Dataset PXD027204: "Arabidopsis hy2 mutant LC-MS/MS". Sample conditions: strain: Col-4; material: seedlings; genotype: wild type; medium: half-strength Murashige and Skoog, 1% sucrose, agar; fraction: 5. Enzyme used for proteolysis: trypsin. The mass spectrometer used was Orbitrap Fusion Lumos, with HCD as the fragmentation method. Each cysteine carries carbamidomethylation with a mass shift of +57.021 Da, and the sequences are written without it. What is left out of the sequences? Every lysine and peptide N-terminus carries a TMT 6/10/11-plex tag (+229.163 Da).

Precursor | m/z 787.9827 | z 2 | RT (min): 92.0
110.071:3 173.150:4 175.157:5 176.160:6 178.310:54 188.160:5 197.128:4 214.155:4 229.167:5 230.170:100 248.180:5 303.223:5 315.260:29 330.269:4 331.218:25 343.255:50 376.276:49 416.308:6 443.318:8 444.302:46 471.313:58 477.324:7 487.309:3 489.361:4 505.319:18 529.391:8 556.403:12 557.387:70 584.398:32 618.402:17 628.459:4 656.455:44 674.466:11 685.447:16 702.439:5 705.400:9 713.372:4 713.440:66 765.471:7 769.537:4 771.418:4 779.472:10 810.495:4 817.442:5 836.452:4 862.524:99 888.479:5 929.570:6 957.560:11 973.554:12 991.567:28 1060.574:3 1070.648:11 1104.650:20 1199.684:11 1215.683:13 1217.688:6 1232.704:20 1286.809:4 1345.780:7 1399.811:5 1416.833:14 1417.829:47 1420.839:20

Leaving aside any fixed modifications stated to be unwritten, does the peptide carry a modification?
No, none to report.

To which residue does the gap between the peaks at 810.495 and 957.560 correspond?
The peaks are 147.065 apart, matching phenylalanine (F) with residue mass 147.068.

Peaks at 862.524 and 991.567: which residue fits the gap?
That is a gap of 129.043, so it matches glutamate (E) (residue mass 129.043).

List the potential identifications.
IQIEPFLEK (99%)

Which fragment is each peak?
230.170 -> intact tag, 315.260 -> a1, 343.255 -> b1, 376.276 -> y1, 443.318 -> a2, 471.313 -> b2, 487.309 -> y2-18, 505.319 -> y2, 556.403 -> a3, 584.398 -> b3, 618.402 -> y3, 685.447 -> a4, 713.440 -> b4, 765.471 -> y4, 779.472 -> parent-17(2+), 810.495 -> b5, 862.524 -> y5, 929.570 -> a6, 957.560 -> b6, 973.554 -> y6-18, 991.567 -> y6, 1070.648 -> b7, 1104.650 -> y7, 1199.684 -> b8, 1215.683 -> y8-17, 1232.704 -> y8

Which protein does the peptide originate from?
Uncharacterized protein At5g03900, chloroplastic (At5g03900, Q8GW20), residues 161 to 169 (shared; other genes: 4).